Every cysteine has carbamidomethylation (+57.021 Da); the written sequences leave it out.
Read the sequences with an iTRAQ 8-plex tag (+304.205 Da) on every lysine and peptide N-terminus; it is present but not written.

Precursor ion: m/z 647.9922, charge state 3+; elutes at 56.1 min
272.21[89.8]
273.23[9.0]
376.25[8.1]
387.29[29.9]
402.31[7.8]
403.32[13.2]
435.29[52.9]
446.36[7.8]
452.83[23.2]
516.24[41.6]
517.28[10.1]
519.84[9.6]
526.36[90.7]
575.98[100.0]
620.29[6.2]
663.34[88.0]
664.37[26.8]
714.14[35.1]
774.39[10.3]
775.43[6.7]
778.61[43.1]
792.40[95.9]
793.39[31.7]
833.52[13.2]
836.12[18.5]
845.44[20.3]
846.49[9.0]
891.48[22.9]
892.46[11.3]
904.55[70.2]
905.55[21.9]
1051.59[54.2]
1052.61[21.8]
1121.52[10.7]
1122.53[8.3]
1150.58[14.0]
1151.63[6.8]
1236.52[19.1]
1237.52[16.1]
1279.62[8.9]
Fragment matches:
- y2+ +PR, 272.21
- y3+ +D, 387.29
- y4+ +E, 516.24
- y5+ +F, 663.34
- y6+ +E, 792.40
- y7+ +V, 891.48
- y7++, 446.36
- y8++ +F, 519.84
- b5+, 833.52
- b6+ +A, 904.55
- b6++, 452.83
- b7+ +F, 1051.59
- b7++, 526.36
- b8+ +V, 1150.58
- b8++, 575.98
- b9+ +E, 1279.62
- b11++ +FE, 778.61
- b12++ +D, 836.12
- y6-H2O+, 774.39
- b10++ or y12++, 714.14
- y4+ isotope, 517.28
- y5+ isotope, 664.37
- y6+ isotope, 793.39
- y7+ isotope, 892.46
- b6+ isotope, 905.55
- b7+ isotope, 1052.61
- b8+ isotope, 1151.63
Likeliest peptide: NPP[Oxidation]GFAFVEFEDPR
Est. probability: 55%
Alternatives: NP[Oxidation]PGFAFVEFEDPR - 5%
The site of the modification is ambiguous.
Precursor neutral mass: 1940.955 Da

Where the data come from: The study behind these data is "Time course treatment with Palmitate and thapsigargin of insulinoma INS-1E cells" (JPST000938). Sample source (organism): Rattus rattus. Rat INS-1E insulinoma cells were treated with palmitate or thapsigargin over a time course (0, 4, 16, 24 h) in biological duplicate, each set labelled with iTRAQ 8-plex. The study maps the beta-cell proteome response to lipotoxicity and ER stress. Conditions of this sample: material: INS-1E insulinoma cells; strain: INS-1E. The proteins underwent trypsin digestion. The peptide ions were fragmented by CID; the mass spectrometer was LTQ Orbitrap Velos. Fragments were measured at unit resolution, so match them within 0.5 m/z.